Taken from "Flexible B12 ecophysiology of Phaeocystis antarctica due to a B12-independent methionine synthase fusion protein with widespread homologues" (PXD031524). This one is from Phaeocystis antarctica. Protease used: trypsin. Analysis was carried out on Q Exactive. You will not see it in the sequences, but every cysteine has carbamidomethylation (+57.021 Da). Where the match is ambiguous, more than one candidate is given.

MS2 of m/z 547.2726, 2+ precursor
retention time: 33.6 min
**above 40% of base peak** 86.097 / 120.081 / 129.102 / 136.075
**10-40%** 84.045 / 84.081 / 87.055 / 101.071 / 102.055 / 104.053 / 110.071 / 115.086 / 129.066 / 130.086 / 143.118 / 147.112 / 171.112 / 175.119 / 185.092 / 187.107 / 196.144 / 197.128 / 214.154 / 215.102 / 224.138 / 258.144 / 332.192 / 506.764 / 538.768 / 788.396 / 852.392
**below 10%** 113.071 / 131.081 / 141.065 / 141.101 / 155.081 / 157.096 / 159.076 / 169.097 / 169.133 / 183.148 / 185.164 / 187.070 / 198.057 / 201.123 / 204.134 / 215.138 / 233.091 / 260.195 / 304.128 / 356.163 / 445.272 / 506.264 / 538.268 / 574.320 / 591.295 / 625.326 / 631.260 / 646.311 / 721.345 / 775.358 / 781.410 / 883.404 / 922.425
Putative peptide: QIMM(ox)EIGQK
Confidence: very high
Also possible: none
Modified residues: oxidation on M4
Molecular formula: C45H80N12O15S2
Explained intensity: 49%
Protein: Chaperone protein DnaK (dnaK, G9FI63)
Measured neutral mass: 1092.531 Da
Annotated peaks: {"147.112": "y1", "332.192": "y3", "445.272": "y4", "574.320": "y5", "721.345": "y6", "852.392": "y7", "129.102": "y1-H2O", "130.086": "y1-NH3", "258.144": "y2-NH3", "788.396": "y7-CH4SO", "224.138": "b2-H2O", "356.163": "b3-NH3", "631.260": "b5-H2O", "101.071": "a1", "214.154": "a2", "538.268": "parent-H2O^2+", "84.045": "E-H2O immonium", "84.081": "K-NH3 immonium", "86.097": "L/I immonium", "102.055": "E immonium", "104.053": "M immonium"}